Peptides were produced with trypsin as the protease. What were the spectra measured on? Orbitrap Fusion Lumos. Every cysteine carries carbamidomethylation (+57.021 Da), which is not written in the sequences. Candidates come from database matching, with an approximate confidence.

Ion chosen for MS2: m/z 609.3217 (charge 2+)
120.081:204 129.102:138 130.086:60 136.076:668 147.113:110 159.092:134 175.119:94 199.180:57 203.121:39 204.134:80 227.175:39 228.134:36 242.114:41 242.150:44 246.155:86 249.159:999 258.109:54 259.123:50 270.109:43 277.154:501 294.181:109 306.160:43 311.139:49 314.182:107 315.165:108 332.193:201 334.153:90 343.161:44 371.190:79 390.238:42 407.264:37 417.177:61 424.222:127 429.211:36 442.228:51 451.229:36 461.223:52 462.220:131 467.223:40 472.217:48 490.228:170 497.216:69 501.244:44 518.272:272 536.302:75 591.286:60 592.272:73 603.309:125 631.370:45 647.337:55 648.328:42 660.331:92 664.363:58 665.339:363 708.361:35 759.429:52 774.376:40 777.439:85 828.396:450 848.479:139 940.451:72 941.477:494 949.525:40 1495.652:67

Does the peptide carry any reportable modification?
No, none.

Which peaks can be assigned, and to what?
147.113: y1
204.134: y2
332.193: y3
518.272: y4
665.339: y5
828.396: y6
277.154: b2
390.238: b3
129.102: y1-H2O
130.086: y1-NH3
314.182: y3-H2O
315.165: y3-NH3
501.244: y4-NH3
249.159: a2
199.180: II-CO internal
227.175: II internal
306.160: FW-CO internal
311.139: YF internal
334.153: FW internal
424.222: IYF internal
497.216: YFW internal
120.081: immonium F
136.076: immonium Y
159.092: immonium W

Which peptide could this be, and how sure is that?
YIIYFWQGK (prob. 0.99)

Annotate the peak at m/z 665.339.
The peak at m/z 665.339 is assigned to y5, which represents the last 5 residues (FWQGK), charge 1+.

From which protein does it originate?
Gelsolin-like domain-containing protein (g.31473, A0A1B6FSB5, Cuerna arida), residues 268 to 276; number of other genes with the same peptide: 1.